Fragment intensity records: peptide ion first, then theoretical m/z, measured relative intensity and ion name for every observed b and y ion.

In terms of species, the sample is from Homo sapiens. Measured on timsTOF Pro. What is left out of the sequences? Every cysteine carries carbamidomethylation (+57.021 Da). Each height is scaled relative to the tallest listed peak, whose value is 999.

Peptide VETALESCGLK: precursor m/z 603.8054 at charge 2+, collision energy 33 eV
229.118 999 b2
401.203 833 b4
564.281 999 y5
693.324 940 y6
730.362 627 b7
806.408 186 y7
877.445 744 y8
947.414 637 b9
978.492 891 y9

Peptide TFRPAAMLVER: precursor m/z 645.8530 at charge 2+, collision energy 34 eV
249.123 629 b2
405.224 713 b3
516.314 286 y4
644.352 999 b6
647.354 839 y5
718.392 531 y6
775.392 929 b7
789.429 489 y7
886.482 657 y8
888.476 776 b8
1116.587 426 b10

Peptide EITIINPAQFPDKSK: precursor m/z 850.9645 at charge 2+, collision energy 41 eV
243.134 999 b2
344.182 526 b3
457.266 446 b4
721.388 425 y6
852.483 521 b8
1244.663 372 y11
1357.747 452 y12
1458.795 223 y13